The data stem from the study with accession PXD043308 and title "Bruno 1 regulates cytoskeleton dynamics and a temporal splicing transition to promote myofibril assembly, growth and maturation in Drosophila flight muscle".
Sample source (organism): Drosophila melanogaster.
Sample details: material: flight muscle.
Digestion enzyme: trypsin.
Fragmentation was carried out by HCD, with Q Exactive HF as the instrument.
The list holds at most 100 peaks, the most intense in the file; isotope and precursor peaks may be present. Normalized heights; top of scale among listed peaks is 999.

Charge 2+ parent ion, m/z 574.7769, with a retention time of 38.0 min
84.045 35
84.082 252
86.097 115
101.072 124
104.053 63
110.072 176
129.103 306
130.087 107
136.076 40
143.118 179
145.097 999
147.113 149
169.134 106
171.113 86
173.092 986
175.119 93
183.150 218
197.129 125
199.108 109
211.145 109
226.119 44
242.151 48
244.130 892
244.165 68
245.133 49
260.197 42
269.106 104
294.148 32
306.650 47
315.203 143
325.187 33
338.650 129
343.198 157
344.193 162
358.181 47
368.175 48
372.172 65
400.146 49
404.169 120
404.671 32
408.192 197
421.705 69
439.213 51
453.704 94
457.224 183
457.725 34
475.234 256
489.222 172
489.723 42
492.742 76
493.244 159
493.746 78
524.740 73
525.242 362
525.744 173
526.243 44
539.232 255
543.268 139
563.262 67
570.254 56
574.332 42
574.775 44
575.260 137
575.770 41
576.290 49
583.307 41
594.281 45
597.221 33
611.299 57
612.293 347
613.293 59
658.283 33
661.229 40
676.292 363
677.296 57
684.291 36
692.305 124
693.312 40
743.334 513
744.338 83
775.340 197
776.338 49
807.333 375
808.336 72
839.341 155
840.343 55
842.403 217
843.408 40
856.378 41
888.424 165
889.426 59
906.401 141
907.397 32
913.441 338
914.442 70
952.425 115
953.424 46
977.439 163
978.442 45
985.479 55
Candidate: VPLM(+15.99)EC(+57.02)VER - very likely
PTMs: oxidation on M4 and carbamidomethylation on C6; Formula: C47H81N13O16S2; Mass error: +2.3 ppm; Bond coverage: 6 of 8; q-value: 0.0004
Fragment assignments: 84.045 (imm(E-H2O)); 86.097 (imm(L/I)); 104.053 (imm(M)); 169.134 (a2); 175.119 (y1); 197.129 (b2); 493.244 (y8-CH4SO^2+); 493.746 (y8-CH4SO^2+ M+1); 525.242 (y8^2+); 525.744 (y8^2+ M+1); 526.243 (y8^2+ M+2); 563.262 (y4); 574.775 (p^2+); 692.305 (y5); 693.312 (y5 M+1); 775.340 (y6-CH4SO); 776.338 (y6-CH4SO M+1); 839.341 (y6); 840.343 (y6 M+1); 888.424 (y7-CH4SO); 889.426 (y7-CH4SO M+1); 952.425 (y7); 953.424 (y7 M+1); 985.479 (y8-CH4SO)